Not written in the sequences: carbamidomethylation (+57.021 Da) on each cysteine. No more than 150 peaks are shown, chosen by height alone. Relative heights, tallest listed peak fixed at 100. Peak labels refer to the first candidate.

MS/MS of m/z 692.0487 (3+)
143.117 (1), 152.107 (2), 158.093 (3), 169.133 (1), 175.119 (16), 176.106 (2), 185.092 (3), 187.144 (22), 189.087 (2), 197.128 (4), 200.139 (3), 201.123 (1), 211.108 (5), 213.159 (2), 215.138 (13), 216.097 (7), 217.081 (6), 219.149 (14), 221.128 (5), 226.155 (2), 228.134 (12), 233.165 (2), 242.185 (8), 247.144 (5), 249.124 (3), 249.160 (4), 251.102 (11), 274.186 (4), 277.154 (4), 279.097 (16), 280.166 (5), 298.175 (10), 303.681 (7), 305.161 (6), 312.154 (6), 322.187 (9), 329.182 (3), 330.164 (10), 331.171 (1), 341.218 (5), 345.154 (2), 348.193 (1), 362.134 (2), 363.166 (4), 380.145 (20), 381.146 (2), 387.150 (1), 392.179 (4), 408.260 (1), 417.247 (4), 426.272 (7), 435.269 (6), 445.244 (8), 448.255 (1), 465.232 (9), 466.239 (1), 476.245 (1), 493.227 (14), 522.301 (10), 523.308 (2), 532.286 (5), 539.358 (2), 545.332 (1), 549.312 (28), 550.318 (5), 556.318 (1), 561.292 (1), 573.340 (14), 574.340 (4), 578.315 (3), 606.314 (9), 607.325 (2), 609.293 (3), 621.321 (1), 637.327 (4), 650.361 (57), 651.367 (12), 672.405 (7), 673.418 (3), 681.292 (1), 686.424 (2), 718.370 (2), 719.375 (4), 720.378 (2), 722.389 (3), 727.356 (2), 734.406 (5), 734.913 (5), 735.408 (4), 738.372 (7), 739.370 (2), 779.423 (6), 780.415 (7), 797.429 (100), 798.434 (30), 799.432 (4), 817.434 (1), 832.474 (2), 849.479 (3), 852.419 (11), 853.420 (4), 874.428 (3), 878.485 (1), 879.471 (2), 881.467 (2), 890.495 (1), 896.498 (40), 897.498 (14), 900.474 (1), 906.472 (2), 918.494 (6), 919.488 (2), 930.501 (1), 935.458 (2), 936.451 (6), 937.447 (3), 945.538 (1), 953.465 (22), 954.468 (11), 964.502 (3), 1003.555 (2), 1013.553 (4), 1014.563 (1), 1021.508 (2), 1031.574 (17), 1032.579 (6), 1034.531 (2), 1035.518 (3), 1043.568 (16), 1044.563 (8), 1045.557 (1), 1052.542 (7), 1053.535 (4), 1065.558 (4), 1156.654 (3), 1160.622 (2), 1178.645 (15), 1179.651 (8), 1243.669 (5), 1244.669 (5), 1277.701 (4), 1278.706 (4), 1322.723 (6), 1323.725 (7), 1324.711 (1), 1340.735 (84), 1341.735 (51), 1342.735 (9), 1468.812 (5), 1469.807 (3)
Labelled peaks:
175.119 y1 +R
322.187 y2 +F
435.269 y3 +I
549.312 y4 +N
650.361 y5 +T
797.429 y6 +F
896.498 y7 +V
1043.568 y8 +F
1156.654 y9 +L
1243.669 y10 +S
1340.735 y11 +P
1468.812 y12 +K
734.913 y12²⁺
930.501 y15²⁺ +DYL
215.138 b2 +IT
330.164 b3 +D
493.227 b4 +Y
606.314 b5 +L
734.406 b6 +K
918.494 b8 +PS
1031.574 b9 +L
1178.645 b10 +F
1277.701 b11 +V
158.093 y1-NH3
305.161 y2-NH3
532.286 y4-NH3
779.423 y6-H2O
878.485 y7-H2O
879.471 y7-NH3
1322.723 y11-H2O
1323.725 y11-NH3
197.128 b2-H2O
312.154 b3-H2O
900.474 b8-H2O
1013.553 b9-H2O
1160.622 b10-H2O
187.144 a2
465.232 a4
578.315 a5
890.495 a8
185.092 internal PS
189.087 internal TD-CO
200.139 internal NI-CO
201.123 internal SL
216.097 internal TN
217.081 internal TD
219.149 internal FV-CO
221.128 internal FT-CO
226.155 internal KP
228.134 internal NI
242.185 internal LK
247.144 internal FV
249.124 internal FT
249.160 internal YL-CO
251.102 internal DY-CO
277.154 internal YL
279.097 internal DY
280.166 internal PSL-H2O
298.175 internal PSL
329.182 internal TNI
345.154 internal FTN-H2O
348.193 internal SLF
362.134 internal TDY-H2O
363.166 internal FTN
380.145 internal TDY
392.179 internal DYL
426.272 internal LKPS
445.244 internal PSLF
476.245 internal FTNI
331.171 b3+i
381.146 internal TDY+i
466.239 a4+i
550.318 y4+i
651.367 y5+i
735.408 b6+i
798.434 y6+i
799.432 y6+2i
897.498 y7+i
1014.563 b9-H2O+i
1032.579 b9+i
1044.563 y8+i
1179.651 b10+i
1244.669 y10+i
1278.706 b11+i
1341.735 y11+i
1342.735 y11+2i
1469.807 y12+i
Best match: ITDYLKPSLFVFTNIFR
Match probability: 99%
PTMs: none
Molecular formula: C101H152N22O25
Intensity explained: 80%
Bonds covered: 15 of 16
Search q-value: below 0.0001
Protein: Lipid II isoglutaminyl synthase (glutamine-hydrolyzing) subunit MurT (murT, A0AAX1K405)
Location: 119-135
Protein's organism: Streptococcus mutans

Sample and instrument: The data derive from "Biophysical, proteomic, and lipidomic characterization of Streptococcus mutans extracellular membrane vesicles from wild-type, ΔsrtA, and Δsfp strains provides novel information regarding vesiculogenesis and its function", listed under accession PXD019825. Sample from Streptococcus mutans serotype C. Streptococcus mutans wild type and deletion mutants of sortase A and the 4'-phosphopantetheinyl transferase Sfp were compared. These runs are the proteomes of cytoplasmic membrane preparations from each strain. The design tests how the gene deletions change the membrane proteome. Sample details: material: cytoplasmic membrane; medium: Terleckyj defined medium; genotype: wild type. Proteins were digested with trypsin. For these measurements the instrument was Q Exactive HF.